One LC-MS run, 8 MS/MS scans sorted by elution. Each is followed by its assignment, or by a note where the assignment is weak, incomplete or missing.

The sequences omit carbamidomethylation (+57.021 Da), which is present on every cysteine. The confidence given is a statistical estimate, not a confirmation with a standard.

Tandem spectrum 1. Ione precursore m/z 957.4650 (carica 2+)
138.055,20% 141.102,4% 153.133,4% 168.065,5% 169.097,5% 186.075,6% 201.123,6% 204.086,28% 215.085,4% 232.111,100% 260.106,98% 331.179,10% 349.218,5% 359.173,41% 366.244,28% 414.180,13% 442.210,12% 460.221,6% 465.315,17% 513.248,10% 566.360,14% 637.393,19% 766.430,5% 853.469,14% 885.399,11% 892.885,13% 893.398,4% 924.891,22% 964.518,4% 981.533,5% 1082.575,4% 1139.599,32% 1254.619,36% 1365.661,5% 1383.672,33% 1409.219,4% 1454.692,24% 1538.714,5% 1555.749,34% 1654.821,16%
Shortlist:
  CVVTAEDGTQSEATVNVK[Label:13C(6)] [99%]
Identified fragments: 153.13 = y(1); 201.12 = int VT; 232.11 = a(2); 260.11 = b(2); 331.18 = a(3); 349.22 = y(3)-NH3; 359.17 = b(3); 366.24 = y(3); 442.21 = b(4)-H2O; 460.22 = b(4); 465.32 = y(4); 513.25 = b(5)-H2O; 566.36 = y(5); 637.39 = y(6); 766.43 = y(7); 853.47 = y(8); 981.53 = y(9); 1082.58 = y(10); 1139.60 = y(11); 1254.62 = y(12); 1365.66 = y(13)-H2O; 1383.67 = y(13); 1454.69 = y(14); 1538.71 = y(15)-NH3; 1555.75 = y(15); 1654.82 = y(16)

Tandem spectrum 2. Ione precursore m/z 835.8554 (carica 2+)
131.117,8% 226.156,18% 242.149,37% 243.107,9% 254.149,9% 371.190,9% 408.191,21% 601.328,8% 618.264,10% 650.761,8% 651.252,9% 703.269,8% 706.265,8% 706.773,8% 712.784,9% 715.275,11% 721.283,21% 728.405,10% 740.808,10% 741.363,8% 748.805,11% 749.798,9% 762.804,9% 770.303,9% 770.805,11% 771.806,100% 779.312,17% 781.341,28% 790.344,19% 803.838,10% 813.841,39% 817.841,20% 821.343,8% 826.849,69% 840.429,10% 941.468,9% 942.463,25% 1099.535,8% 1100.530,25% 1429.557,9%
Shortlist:
  IQESYGDVYGICTK plus a calcium ion in place of two protons (+37.947 Da), site not determined [40%]
Identified fragments: 242.15 = b(2); 371.19 = b(3); 408.19 = y(3); 650.76 = y(11)++; 706.27 = y(12)-H2O++; 706.77 = y(12)-NH3++; 715.28 = y(12)++; 741.36 = y(6); 770.30 = y(13)-H2O++; 770.81 = y(13)-NH3++; 779.31 = y(13)++; 826.85 = parent-H2O++; 840.43 = y(7); 1429.56 = y(12)

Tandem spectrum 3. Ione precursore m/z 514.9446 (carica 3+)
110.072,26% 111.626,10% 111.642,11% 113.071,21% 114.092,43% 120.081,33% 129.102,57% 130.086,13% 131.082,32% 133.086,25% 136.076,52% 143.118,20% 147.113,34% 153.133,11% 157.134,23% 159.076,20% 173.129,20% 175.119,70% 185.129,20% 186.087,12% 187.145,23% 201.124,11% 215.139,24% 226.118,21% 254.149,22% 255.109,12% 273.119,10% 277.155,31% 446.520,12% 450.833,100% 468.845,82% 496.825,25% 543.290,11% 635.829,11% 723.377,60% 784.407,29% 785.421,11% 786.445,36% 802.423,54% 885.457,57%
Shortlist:
  GTIANSLTCVQLHK via the M+1 peak [90%]
Identified fragments: 110.07 = imm. H; 129.10 = y(1)-H2O; 130.09 = y(1)-NH3; 131.08 = a(2); 147.11 = y(1); 159.08 = b(2); 254.15 = b(3)-H2O; 255.11 = int ANS-H2O; 273.12 = int ANS; 543.29 = y(9)++; 635.83 = y(11)++; 784.41 = y(6); 885.46 = y(7)

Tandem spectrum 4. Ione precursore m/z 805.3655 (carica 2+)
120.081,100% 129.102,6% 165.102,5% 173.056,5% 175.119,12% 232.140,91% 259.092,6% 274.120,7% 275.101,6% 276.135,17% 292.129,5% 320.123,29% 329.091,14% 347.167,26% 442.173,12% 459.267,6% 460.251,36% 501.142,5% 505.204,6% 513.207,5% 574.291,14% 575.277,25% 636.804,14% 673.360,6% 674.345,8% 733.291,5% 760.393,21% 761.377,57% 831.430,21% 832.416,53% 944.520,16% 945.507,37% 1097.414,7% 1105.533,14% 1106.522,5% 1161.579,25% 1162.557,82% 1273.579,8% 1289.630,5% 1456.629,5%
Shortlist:
  DGFQGCLASVDLN[Deamidated]GR [99%]
Identified fragments: 120.08 = imm. F; 173.06 = b(2); 175.12 = y(1); 232.14 = y(2); 274.12 = int CL; 276.14 = int FQ; 292.13 = a(3); 320.12 = b(3); 347.17 = y(3); 460.25 = y(4); 505.20 = b(5); 575.28 = y(5); 636.80 = y(12)-H2O++; 674.35 = y(6); 761.38 = y(7); 832.42 = y(8); 945.51 = y(9); 1105.53 = y(10); 1162.56 = y(11); 1273.58 = y(12)-NH3

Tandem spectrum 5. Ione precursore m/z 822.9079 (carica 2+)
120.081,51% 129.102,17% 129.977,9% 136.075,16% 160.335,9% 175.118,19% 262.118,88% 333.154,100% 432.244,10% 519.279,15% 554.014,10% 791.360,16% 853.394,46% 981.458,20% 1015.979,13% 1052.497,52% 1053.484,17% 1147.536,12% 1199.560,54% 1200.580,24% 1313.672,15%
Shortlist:
  FNALFAQGNYSE[Methyl]AAK [85%]
Identified fragments: 120.08 = imm. F; 129.10 = y(1)-H2O; 136.08 = imm. Y; 262.12 = b(2); 333.15 = b(3); 432.24 = y(4); 519.28 = y(5); 853.39 = y(8); 981.46 = y(9); 1052.50 = y(10); 1199.56 = y(11)

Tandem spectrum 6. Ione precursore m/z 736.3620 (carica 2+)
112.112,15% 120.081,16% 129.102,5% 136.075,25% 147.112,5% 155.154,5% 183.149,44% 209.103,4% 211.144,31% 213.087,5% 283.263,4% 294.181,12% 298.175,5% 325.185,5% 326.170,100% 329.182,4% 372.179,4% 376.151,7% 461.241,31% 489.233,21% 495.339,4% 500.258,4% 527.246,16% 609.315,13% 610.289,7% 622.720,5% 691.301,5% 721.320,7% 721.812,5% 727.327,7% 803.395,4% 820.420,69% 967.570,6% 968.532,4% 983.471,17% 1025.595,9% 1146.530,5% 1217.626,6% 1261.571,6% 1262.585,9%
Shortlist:
  [Delta:H(2)C(2)]-LADYYPINSDFK [90%]
Identified fragments: 112.11 = a(1); 120.08 = imm. F; 129.10 = y(1)-H2O; 136.08 = imm. Y; 147.11 = y(1); 183.15 = a(2); 211.14 = b(2); 294.18 = y(2); 298.18 = a(3); 325.19 = int PIN; 326.17 = b(3); 461.24 = a(4); 489.23 = b(4); 527.25 = int PINSD; 610.29 = y(5); 803.40 = y(7)-NH3; 820.42 = y(7); 983.47 = y(8); 1146.53 = y(9); 1261.57 = y(10); 1262.59 = y(10) 13C

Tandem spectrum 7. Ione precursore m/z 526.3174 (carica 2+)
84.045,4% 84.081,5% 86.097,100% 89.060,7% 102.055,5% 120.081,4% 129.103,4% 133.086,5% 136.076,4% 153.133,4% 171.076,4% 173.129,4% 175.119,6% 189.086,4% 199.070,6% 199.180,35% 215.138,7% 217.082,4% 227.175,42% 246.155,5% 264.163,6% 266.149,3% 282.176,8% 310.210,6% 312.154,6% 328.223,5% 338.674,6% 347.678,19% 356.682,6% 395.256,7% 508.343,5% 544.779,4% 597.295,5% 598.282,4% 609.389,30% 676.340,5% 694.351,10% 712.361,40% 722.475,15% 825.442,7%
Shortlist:
  ESLITLIEK[Label:13C(6)] [99%]
Identified fragments: 84.05 = imm. E-H2O; 86.10 = imm. L/I; 102.06 = a(1); 153.13 = y(1); 189.09 = a(2); 199.07 = b(2)-H2O; 199.18 = int LI-CO; 215.14 = int IT; 217.08 = b(2); 227.18 = int LI; 264.16 = y(2)-H2O; 282.18 = y(2); 310.21 = int LIT-H2O; 312.15 = b(3)-H2O; 328.22 = int LIT; 395.26 = y(3); 508.34 = y(4); 609.39 = y(5); 722.48 = y(6)

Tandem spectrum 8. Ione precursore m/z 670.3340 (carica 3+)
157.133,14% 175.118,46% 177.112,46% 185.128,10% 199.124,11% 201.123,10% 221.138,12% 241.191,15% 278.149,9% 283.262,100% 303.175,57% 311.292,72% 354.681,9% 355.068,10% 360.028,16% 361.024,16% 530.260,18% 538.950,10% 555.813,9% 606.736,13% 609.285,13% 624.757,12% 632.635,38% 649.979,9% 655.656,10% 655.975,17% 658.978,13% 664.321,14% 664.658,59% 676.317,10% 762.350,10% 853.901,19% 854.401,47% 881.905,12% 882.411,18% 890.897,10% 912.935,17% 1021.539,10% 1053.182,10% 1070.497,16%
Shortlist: unidentified

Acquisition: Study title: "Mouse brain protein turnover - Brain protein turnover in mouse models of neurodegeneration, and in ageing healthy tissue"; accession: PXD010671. This sample is of Mus musculus origin. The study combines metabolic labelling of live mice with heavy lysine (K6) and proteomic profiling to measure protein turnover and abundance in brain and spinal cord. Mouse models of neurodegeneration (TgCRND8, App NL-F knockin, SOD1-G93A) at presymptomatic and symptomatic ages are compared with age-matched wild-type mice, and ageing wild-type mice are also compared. Sample conditions: medium: heavy lysine (13C6-lysine) diet. Proteolysis was carried out with trypsin. The instrument in this experiment was Q Exactive; ions were fragmented by HCD.